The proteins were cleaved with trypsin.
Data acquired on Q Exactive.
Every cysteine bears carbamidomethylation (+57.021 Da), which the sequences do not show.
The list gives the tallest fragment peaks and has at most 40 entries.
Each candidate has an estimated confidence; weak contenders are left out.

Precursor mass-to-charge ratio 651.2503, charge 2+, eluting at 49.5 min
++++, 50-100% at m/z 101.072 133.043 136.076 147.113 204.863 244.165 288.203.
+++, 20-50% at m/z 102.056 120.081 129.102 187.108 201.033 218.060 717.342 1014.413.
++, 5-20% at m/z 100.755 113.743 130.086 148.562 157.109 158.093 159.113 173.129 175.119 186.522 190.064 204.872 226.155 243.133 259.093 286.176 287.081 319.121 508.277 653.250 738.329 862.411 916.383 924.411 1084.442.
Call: GCCWDDTYPK
Estimated probability: 99%
Mods: only the fixed ones; Calculated monoisotopic mass: 1300.4853 Da; Intensity explained: 41%; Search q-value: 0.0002; Precursor neutral mass: 1300.486 Da; Residues the ladder does not order: G1-C2, T7-Y8
Interpreted peaks:
136.076 → immonium Y
244.165 → y(2)+
133.043 → immonium C(cam)
147.113 → y(1)+
218.060 → b(2)+
129.102 → y(1)-H2O+
738.329 → y(6)+
190.064 → a(2)+
130.086 → y(1)-NH3+
924.411 → y(7)+
508.277 → y(4)+
226.155 → y(2)-H2O+
1084.442 → y(8)+